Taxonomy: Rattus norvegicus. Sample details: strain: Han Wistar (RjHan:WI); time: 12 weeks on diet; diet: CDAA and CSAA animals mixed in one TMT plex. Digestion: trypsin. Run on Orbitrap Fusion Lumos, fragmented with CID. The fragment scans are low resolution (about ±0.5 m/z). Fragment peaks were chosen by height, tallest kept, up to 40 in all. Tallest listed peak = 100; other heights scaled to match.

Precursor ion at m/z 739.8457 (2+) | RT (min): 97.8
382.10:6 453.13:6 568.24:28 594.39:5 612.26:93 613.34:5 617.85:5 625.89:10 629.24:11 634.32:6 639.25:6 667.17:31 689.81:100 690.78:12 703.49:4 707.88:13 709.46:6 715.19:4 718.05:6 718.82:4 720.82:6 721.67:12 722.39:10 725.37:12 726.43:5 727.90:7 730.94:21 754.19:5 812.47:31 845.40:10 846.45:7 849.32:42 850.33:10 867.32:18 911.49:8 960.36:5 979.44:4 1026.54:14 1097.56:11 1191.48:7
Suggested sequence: [Acetyl]-SDHADVSLPPQDR, probability 99%
Modified residues: acetylation on the N-terminus
Monoisotopic mass: 1477.6797 Da
Precursor mass error: -2.0 ppm
Explained intensity: 60%
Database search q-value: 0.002
Protein match: STAM-binding protein (Stambp, Q8R424)
Protein positions: 2-14
Taxon: Rattus norvegicus
Measured neutral mass: 1477.677 Da
Stretches of unproven order: S1-D2, P9-R13
Matched peaks:
382.10 6 b3
453.13 6 b4
568.24 28 b5
594.39 5 y5-18
612.26 93 y5
613.34 5 y5 M+1
617.85 5 y11^2+
625.89 10 ?
629.24 11 ?
634.32 6 ?
639.25 6 a6
667.17 31 b6
689.81 100 ?
690.78 12 ?
703.49 4 ?
707.88 13 ?
709.46 6 ?
715.19 4 ?
718.05 6 ?
718.82 4 ?
720.82 6 ?
721.67 12 ?
722.39 10 ?
725.37 12 y6
726.43 5 y6 M+1
727.90 7 ?
730.94 21 p-18^2+
754.19 5 b7
812.47 31 y7
845.40 10 ?
846.45 7 ?
849.32 42 b8-18
850.33 10 b8-18 M+1
867.32 18 b8
911.49 8 y8
960.36 5 ?
979.44 4 ?
1026.54 14 y9
1097.56 11 y10
1191.48 7 ?